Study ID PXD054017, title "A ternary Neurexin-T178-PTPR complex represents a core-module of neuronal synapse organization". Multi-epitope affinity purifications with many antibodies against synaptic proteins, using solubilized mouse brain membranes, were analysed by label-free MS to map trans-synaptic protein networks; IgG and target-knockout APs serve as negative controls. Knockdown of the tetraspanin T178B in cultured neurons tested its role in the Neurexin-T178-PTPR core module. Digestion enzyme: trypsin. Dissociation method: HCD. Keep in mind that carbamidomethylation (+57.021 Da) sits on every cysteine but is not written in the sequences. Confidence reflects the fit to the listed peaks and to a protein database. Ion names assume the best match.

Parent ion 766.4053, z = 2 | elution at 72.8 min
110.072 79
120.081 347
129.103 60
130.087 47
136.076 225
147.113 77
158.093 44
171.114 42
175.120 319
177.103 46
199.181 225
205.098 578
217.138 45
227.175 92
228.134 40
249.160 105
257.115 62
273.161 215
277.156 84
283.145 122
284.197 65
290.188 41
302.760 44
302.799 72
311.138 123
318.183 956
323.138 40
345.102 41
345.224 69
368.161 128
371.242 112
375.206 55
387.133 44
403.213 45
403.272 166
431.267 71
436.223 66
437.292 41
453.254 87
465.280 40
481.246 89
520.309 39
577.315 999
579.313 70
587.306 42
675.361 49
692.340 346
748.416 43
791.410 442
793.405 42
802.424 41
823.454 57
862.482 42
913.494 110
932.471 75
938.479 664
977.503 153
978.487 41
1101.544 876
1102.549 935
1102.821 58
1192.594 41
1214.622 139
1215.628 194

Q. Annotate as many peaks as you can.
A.
  175.120 y1
  577.315 y5
  692.340 y6
  791.410 y7
  938.479 y8
  1101.544 y9
  1214.622 y10
  205.098 b2
  318.183 b3
  431.267 b4
  158.093 y1-NH3
  177.103 a2
  290.188 a3
  403.272 a4
  171.114 int. GL
  199.181 int. LI-CO
  227.175 int. LI
  249.160 int. IY-CO
  277.156 int. IY
  283.145 int. YF-CO
  284.197 int. GLI
  311.138 int. YF
  120.081 Imm-F
  136.076 Imm-Y
  1102.549 y9 M+1
  1215.628 y10 M+1

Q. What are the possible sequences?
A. FGLIYFVDGTMIR
Conf.: near certain
Other possibilities: n/a

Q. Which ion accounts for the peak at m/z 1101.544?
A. Ion: y9. m/z: 1101.544. Corresponds to the last 9 residues (YFVDGTMIR), charge 1+.

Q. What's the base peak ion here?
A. It is y5 at m/z 577.315: the last 5 residues (GTMIR), charge 1+.